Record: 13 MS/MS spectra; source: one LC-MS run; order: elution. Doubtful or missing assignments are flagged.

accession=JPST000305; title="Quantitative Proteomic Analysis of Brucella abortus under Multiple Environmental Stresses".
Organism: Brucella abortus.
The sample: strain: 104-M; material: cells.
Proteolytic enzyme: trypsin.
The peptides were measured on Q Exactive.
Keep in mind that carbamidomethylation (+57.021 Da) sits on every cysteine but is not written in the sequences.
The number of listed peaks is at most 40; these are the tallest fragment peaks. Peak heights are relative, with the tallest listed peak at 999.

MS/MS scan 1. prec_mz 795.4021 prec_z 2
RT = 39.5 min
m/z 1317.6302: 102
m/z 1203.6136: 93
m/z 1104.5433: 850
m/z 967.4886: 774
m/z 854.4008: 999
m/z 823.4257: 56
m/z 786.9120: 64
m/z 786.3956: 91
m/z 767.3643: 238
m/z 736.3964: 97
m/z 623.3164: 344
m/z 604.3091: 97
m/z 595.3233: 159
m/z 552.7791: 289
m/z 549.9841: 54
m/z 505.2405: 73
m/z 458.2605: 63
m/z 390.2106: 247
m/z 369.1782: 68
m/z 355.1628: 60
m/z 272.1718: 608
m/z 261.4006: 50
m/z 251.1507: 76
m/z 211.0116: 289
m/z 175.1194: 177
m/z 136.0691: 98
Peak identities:
175.1194 y_1
390.2106 y_3
505.2405 y_4
604.3091 y_5
767.3643 y_6
854.4008 y_7
967.4886 y_8
1104.5433 y_9
552.7791 y_9 2+
1203.6136 y_10
623.3164 b_6
736.3964 b_7
823.4257 b_8
369.1782 b_4-H2O
595.3233 a_6
786.3956 precursor-H2O 2+
251.1507 internal HL
Best candidate: IGDTVHLSYVDQSR
Confidence in the match: confident, 99%
Mods: none; Protein: Energy-dependent translational throttle protein EttA (ettA, Q57C54)

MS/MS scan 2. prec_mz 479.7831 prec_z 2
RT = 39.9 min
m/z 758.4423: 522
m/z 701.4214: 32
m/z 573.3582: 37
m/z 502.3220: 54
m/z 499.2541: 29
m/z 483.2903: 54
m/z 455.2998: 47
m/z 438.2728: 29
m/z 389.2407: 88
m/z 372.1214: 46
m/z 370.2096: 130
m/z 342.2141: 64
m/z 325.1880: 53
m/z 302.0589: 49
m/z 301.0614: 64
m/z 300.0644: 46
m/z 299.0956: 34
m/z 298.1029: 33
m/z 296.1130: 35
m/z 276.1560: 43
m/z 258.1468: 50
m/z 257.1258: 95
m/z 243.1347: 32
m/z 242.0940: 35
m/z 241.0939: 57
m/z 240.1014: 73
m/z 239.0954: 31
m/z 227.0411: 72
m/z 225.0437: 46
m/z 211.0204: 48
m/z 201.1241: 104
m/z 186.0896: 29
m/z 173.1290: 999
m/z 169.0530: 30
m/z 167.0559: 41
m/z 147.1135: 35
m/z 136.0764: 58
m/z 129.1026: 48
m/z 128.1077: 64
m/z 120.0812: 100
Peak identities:
147.1135 y_1
276.1560 y_2
389.2407 y_3
502.3220 y_4
573.3582 y_5
701.4214 y_7
758.4423 y_8
201.1241 b_2
258.1468 b_3
129.1026 y_1-H2O
173.1290 a_2
186.0896 internal GGA
243.1347 internal LE
257.1258 internal GGAA
Best candidate: SIGGAALLEK
Confidence in the match: confident, 99%
Mods: none; Protein: Ribosomal RNA small subunit methyltransferase A (rsmA, Q57E58)

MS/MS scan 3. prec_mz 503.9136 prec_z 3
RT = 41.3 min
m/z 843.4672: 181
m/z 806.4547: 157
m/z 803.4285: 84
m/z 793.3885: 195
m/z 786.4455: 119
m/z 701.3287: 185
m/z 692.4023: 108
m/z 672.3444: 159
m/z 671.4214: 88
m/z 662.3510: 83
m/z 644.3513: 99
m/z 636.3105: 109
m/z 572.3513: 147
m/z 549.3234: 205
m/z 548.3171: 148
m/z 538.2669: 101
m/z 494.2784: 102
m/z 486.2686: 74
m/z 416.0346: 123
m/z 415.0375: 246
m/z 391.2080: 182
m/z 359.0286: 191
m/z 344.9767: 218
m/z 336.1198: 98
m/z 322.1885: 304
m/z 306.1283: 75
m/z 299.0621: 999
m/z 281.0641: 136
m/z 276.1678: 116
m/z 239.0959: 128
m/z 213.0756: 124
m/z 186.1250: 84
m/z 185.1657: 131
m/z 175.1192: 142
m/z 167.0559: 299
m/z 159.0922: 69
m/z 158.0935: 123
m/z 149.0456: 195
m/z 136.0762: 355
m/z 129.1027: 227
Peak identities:
175.1192 y_1
322.1885 y_2
538.2669 y_4
701.3287 y_5
486.2686 b_4
672.3444 b_5
158.0935 y_1-NH3
644.3513 a_5
136.0762 imm Y
159.0922 imm W
Best candidate: RIESWHYTDFR
Confidence in the match: confident, 99%
Mods: none; Protein: SUF system FeS cluster assembly SufBD core domain-containing protein (BruAb1_0942, Q57DH8)
Likely co-fragmented peptide: YGDVANLVR, 2+, precursor 503.77. Ions: b_3 336.1198, y_5 572.3513, y_6 671.4214, y_7 786.4455, y_8 843.4672

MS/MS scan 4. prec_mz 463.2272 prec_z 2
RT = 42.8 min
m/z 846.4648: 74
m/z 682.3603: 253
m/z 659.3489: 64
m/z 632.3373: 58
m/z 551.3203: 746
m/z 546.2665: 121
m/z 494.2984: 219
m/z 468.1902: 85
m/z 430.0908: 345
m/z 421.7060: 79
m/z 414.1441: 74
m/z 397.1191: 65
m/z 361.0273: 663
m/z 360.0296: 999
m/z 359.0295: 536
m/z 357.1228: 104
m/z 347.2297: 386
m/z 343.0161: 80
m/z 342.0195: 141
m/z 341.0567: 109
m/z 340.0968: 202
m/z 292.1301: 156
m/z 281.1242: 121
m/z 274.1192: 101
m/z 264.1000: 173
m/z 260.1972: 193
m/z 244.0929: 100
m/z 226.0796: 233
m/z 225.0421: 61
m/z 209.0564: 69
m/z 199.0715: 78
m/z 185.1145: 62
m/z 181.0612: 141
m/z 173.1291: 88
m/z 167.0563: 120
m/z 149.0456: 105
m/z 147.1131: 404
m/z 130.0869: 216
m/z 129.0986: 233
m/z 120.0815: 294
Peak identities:
147.1131 y_1
260.1972 y_2
347.2297 y_3
494.2984 y_4
551.3203 y_5
682.3603 y_6
244.0929 b_2
130.0869 y_1-NH3
226.0796 b_2-H2O
357.1228 b_3-H2O
414.1441 b_4-H2O
274.1192 internal GFS-H2O
292.1301 internal GFS
120.0815 imm F
Best candidate: ENMGFSLK
Confidence in the match: confident, 99%
Mods: none; Protein: Sugar ABC transporter, ATP-binding protein (BruAb1_0233, Q57FE4)

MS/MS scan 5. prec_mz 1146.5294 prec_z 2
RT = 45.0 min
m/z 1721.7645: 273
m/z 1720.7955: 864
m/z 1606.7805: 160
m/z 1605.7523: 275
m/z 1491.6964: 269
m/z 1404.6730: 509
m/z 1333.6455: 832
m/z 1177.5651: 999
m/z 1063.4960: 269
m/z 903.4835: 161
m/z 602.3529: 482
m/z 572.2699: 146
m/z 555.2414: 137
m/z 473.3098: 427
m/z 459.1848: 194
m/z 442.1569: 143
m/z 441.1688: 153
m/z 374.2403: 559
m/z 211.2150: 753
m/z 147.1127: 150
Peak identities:
147.1127 y_1
374.2403 y_3
473.3098 y_4
602.3529 y_5
903.4835 y_8
1063.4960 y_9
1177.5651 y_10
1333.6455 y_12
1404.6730 y_13
1491.6964 y_14
1605.7523 y_15
1720.7955 y_16
459.1848 b_5
572.2699 b_6
441.1688 b_5-H2O
442.1569 b_5-NH3
555.2414 b_6-NH3
Best candidate: GNTDAIDNSAGVNCSDVEVNIK
Confidence in the match: confident, 99%
Mods: only the fixed ones; Protein: Uncharacterized protein (BruAb1_1798, Q57B70)

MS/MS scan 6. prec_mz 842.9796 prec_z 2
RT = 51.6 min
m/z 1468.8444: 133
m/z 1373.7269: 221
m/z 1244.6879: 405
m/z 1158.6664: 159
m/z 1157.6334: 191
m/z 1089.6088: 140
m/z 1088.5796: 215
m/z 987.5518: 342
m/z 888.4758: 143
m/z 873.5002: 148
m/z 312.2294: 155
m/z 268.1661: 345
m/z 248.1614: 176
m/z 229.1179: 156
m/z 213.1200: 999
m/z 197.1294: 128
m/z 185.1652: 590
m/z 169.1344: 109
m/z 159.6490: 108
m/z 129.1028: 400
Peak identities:
248.1614 y_2
873.5002 y_8
987.5518 y_9
1244.6879 y_12
1373.7269 y_13
312.2294 b_3
129.1028 y_1-H2O
185.1652 a_2
229.1179 internal VE
Best candidate: VIVESGLNNGELIVTK
Confidence in the match: fairly confident, 90%
Mods: none; Protein: HlyD family secretion protein (BruAb2_0317, Q579D4)

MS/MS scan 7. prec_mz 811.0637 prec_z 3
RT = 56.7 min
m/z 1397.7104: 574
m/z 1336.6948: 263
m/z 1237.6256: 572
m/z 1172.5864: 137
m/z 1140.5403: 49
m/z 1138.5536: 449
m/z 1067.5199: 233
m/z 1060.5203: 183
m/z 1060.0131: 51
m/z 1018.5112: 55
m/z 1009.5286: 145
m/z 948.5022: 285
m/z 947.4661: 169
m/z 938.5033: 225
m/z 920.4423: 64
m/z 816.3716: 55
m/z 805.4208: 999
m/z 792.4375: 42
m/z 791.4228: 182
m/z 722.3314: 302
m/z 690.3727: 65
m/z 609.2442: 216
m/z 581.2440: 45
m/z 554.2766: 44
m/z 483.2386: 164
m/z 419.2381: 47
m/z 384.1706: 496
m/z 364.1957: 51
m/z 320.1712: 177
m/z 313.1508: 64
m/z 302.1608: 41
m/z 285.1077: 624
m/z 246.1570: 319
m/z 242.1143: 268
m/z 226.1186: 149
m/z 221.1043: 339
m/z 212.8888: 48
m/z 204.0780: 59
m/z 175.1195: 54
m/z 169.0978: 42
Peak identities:
175.1195 y_1
690.3727 y_6
791.4228 y_7
938.5033 y_8
1009.5286 y_9
1172.5864 y_10
1397.7104 y_12
1060.0131 y_18 2+
242.1143 b_3
313.1508 b_4
226.1186 internal GPA
609.2442 internal PENMH
722.3314 internal PENMHI
Best candidate: SGPAPENMHIPQYAFTSDTVIR
Confidence in the match: fairly confident, 90%
Mods: none; Protein: Ubiquinol-cytochrome c reductase iron-sulfur subunit (BruAb1_1532, F8WJT4)

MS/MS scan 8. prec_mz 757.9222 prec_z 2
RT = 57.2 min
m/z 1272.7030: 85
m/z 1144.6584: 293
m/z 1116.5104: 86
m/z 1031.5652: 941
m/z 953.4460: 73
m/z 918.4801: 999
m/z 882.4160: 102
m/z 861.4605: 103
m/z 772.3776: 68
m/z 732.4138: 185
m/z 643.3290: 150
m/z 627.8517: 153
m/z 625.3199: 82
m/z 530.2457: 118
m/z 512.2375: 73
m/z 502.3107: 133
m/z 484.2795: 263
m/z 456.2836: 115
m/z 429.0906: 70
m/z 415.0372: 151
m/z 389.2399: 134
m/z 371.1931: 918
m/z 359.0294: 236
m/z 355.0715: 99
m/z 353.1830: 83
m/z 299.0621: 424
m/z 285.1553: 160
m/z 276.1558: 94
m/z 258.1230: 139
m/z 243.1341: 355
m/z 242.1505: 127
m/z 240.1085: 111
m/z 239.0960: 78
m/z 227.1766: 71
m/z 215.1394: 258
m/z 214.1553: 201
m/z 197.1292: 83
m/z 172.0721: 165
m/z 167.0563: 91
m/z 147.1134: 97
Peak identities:
147.1134 y_1
276.1558 y_2
389.2399 y_3
732.4138 y_6
861.4605 y_7
918.4801 y_8
1031.5652 y_9
1144.6584 y_10
1272.7030 y_11
243.1341 b_2
371.1931 b_3
484.2795 b_4
627.8517 y_11-H2O 2+
353.1830 b_3-H2O
215.1394 a_2
456.2836 a_4
214.1553 internal QI-CO
227.1766 internal II
242.1505 internal QI
Best candidate: LEQIIGETELLEK
Confidence in the match: confident, 99%
Mods: none; Protein: Glutamate synthase [NADPH] large chain (gltB, Q57A29)

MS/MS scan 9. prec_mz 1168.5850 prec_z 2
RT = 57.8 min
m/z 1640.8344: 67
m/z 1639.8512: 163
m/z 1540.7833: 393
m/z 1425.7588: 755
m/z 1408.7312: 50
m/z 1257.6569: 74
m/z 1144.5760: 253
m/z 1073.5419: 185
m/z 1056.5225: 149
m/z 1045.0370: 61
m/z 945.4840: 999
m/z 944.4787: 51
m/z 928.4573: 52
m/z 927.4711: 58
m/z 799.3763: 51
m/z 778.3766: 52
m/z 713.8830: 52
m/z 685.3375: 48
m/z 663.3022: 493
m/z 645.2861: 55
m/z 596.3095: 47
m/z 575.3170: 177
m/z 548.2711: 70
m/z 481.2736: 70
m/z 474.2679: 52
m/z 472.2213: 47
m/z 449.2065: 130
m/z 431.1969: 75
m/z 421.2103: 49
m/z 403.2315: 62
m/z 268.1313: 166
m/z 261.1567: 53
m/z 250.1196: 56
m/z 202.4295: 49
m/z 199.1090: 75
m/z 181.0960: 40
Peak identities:
261.1567 y_2
403.2315 y_4
474.2679 y_5
575.3170 y_6
945.4840 y_9
1073.5419 y_10
1144.5760 y_11
1257.6569 y_12
1425.7588 y_14
1540.7833 y_15
1639.8512 y_16
927.4711 y_9-H2O
928.4573 y_9-NH3
1056.5225 y_10-NH3
1408.7312 y_14-NH3
778.3766 b_7-H2O
181.0960 internal TP-H2O
199.1090 internal TP
449.2065 internal PTSY
472.2213 internal PCIT
548.2711 internal PTSYV
663.3022 internal PTSYVD
Best candidate: FTPTSYVDPALAQPCITAAANK
Confidence in the match: confident, 99%
Mods: only the fixed ones; Protein: Lipoprotein (BruAb1_1291, Q57CK6)

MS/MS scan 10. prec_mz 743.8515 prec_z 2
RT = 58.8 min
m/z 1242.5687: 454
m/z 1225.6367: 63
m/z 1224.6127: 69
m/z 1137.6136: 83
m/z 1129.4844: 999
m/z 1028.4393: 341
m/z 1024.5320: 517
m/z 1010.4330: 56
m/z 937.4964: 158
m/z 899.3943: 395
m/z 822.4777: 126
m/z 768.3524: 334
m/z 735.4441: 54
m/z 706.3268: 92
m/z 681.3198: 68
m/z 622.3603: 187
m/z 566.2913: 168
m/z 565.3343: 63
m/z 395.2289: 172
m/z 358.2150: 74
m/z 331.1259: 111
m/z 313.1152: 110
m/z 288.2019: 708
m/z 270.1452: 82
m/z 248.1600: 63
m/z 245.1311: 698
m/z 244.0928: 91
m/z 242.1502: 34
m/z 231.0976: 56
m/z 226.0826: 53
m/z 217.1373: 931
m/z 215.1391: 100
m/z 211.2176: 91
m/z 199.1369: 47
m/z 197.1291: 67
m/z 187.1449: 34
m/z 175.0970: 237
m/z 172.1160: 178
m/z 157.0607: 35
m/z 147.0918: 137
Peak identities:
288.2019 y_2
566.2913 y_4
681.3198 y_5
768.3524 y_6
899.3943 y_7
1028.4393 y_8
1129.4844 y_9
1242.5687 y_10
245.1311 b_2
358.2150 b_3
1010.4330 y_8-H2O
217.1373 a_2
187.1449 internal IT-CO
197.1291 internal IT-H2O
215.1391 internal IT
231.0976 internal TE
Best candidate: MLITEMSDYDIR
Confidence in the match: confident, 99%
Mods: none; Protein: Pyridoxamine 5'-phosphate oxidase family protein (BruAb1_1369, Q57CD4)
Likely co-fragmented peptide: SSSSLSDSIGGIFTK, 2+, precursor 743.38. Ions: y_2 248.1600, y_3 395.2289, y_5 565.3343, y_6 622.3603, y_7 735.4441, y_9 937.4964, y_10 1024.5320, y_11 1137.6136

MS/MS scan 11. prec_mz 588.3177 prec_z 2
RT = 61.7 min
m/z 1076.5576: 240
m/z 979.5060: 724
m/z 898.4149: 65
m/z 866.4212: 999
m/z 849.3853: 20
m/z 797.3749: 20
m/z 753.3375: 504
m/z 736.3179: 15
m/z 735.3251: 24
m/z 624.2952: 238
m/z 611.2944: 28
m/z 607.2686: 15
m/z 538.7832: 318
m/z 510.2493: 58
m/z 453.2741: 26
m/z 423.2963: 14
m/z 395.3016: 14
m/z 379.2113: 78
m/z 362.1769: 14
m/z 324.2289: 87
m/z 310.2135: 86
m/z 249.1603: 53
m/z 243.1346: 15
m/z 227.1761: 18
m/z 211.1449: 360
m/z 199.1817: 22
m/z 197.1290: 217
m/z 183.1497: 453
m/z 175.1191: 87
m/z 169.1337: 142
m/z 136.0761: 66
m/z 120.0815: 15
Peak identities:
175.1191 y_1
379.2113 y_3
510.2493 y_4
624.2952 y_5
753.3375 y_6
866.4212 y_7
979.5060 y_8
1076.5576 y_9
538.7832 y_9 2+
197.1290 b_2
310.2135 b_3
423.2963 b_4
607.2686 y_5-NH3
735.3251 y_6-H2O
169.1337 a_2
395.3016 a_4
183.1497 internal PL-CO
199.1817 internal LL-CO
211.1449 internal PL
227.1761 internal LL
243.1346 internal LE
324.2289 internal PLL
453.2741 internal PLLE
120.0815 imm F
Best candidate: VPLLENMGFR
Confidence in the match: confident, 99%
Mods: none; Protein: Uncharacterized protein (BruAb1_1798, Q57B70)

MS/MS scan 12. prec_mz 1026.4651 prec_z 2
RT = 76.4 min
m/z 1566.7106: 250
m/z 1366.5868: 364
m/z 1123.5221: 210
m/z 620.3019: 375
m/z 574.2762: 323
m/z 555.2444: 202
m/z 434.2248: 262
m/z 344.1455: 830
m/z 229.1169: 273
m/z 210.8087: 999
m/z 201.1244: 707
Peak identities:
434.2248 y_4
620.3019 y_5
1366.5868 y_11
1566.7106 y_13
229.1169 b_2
344.1455 b_3
555.2444 b_6-H2O
201.1244 a_2
Best candidate: DLDAASLDEMEEIWSEAK
Confidence in the match: fairly confident, 90%
Mods: none; Protein: Nucleoside triphosphate pyrophosphohydrolase (BruAb1_1072, Q57D69)

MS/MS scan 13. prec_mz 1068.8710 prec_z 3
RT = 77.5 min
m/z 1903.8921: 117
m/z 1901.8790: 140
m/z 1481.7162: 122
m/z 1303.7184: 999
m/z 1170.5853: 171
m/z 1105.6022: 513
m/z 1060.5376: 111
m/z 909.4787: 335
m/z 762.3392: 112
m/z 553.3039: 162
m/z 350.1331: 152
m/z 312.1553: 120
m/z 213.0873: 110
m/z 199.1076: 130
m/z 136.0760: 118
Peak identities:
909.4787 y_9
1105.6022 y_11
553.3039 y_11 2+
1170.5853 b_10
1481.7162 b_13
1901.8790 b_17
199.1076 internal TP
213.0873 internal PD
312.1553 internal PDV
350.1331 internal YEG
136.0760 imm Y
Best candidate: ISAVPFHMWTPDVYEGAPTPVTAFFAGAPK
Confidence in the match: tentative, 60%
Next best: none of these, tentative, 40%